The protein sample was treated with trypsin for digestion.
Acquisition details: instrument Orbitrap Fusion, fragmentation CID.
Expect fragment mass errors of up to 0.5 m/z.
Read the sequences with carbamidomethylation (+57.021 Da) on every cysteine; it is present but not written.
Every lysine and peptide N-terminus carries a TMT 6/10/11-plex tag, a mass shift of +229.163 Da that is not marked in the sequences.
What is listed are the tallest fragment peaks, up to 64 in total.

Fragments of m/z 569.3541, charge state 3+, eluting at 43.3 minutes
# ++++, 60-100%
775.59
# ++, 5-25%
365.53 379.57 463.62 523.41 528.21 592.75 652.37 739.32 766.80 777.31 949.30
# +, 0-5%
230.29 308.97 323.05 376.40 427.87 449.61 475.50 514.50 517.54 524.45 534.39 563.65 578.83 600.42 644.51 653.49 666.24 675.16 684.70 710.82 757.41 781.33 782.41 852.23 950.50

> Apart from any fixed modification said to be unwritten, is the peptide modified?
Negative.

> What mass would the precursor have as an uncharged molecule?
Subtract 1.00728 from the m/z and multiply the result by 3: 1705.040 Da.

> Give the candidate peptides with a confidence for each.
GKLPAEEFK
P(correct): 0.99

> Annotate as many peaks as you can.
528.21: b6²⁺
592.75: b7²⁺
379.57: b3²⁺
739.32: b3-H2O
463.62: b5²⁺
652.37: y3
523.41: y2
781.33: y4
563.65: precursor-H2O³⁺
376.40: y1
757.41: b3
782.41: y4 isotope
653.49: y3 isotope
524.45: y2 isotope

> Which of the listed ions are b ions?
b3, b5, b6 and b7.